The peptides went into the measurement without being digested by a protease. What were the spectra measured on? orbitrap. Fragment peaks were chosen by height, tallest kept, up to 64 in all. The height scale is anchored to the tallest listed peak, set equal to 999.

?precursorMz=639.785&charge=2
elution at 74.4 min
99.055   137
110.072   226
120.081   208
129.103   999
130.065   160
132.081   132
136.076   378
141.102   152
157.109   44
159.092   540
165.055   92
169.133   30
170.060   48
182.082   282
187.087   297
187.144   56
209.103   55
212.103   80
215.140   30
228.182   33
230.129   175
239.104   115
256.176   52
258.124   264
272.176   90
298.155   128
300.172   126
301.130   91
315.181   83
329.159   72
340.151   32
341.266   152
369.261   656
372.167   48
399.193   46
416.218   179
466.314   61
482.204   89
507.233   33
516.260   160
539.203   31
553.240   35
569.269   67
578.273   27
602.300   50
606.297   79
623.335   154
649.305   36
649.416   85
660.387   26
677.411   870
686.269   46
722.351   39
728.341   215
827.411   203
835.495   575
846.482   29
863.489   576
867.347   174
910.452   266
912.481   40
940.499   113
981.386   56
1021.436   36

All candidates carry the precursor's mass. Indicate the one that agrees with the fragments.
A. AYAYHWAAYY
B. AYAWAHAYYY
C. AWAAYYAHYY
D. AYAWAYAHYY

Option C.

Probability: 98%
Explained peaks:
* 110.07 = imm(H)
* 136.08 = imm(Y)
* 159.09 = imm(W)
* 182.08 = y1
* 230.13 = a2
* 258.12 = b2
* 329.16 = b3
* 372.17 = int. YAH
* 482.20 = y3
* 553.24 = y4
* 1021.44 = y8
Probable second peptide in the scan: RIMDPDVITGY (2+, m/z 640.33): y2 239.10, y3 340.15, b4 516.26, b6 728.34, b7 827.41